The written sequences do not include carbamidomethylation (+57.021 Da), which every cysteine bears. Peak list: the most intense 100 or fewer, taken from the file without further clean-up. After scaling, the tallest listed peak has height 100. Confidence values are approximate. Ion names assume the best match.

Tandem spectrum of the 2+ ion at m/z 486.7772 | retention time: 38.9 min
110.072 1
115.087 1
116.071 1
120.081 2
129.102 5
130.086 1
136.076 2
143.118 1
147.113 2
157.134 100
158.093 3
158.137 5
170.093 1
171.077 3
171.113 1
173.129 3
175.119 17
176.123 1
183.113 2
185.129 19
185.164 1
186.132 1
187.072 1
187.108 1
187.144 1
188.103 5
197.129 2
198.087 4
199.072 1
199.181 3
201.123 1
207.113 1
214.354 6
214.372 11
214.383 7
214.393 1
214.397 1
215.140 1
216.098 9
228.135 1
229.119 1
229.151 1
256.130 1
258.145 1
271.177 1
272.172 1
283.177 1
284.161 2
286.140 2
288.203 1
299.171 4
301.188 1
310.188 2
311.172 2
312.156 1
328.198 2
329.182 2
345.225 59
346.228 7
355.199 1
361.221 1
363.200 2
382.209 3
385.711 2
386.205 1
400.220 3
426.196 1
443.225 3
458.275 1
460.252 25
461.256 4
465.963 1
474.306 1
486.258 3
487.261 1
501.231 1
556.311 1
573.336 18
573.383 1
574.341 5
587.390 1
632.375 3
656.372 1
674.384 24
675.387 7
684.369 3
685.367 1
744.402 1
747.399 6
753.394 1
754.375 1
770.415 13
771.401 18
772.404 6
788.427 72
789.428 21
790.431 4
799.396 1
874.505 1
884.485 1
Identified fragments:
157.134	a2
788.427	y7
460.252	y4
674.384	y6
789.428	y7 isotope
185.129	b2
573.336	y5
771.401	y7-17
770.415	y7-18
216.098	internal NT
675.387	y6 isotope
772.404	y7-17 isotope
574.341	y5 isotope
158.137	a2 isotope
188.103	internal NT-28
129.102	y1-18
198.087	internal NT-18
790.431	y7 2nd isotope
461.256	y4 isotope
299.171	b3
443.225	y4-17
382.209	b4-18
400.220	b4
385.711	y7-18^2+
147.113	y1
329.182	y6-17^2+
197.129	internal TI-18
271.177	a3
130.086	y1-17
215.140	internal TI
186.132	b2 isotope
656.372	y6-18
228.135	internal IN
556.311	y5-17
884.485	y8-17
386.205	y7-17^2+
187.144	internal TI-28
Candidate peptides:
1. AINTIQANK: 99%
PTMs: none | Chemical formula: C41H73N13O14 | Monoisotopic mass: 971.5400 Da | Mass error: -0.2 ppm | Bonds covered: 5 of 8 | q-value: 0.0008 | Neutral mass: 971.540 Da | Stretches of unproven order: A1-I2, Q6-N8

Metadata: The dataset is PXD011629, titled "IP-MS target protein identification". Conditions of this sample: material: SDS-PAGE gel band of immunoprecipitate; treatment: immunoprecipitation with monoclonal antibody; extract: antibody pull-down, in-gel digest. enzyme=trypsin. Fragmentation: HCD.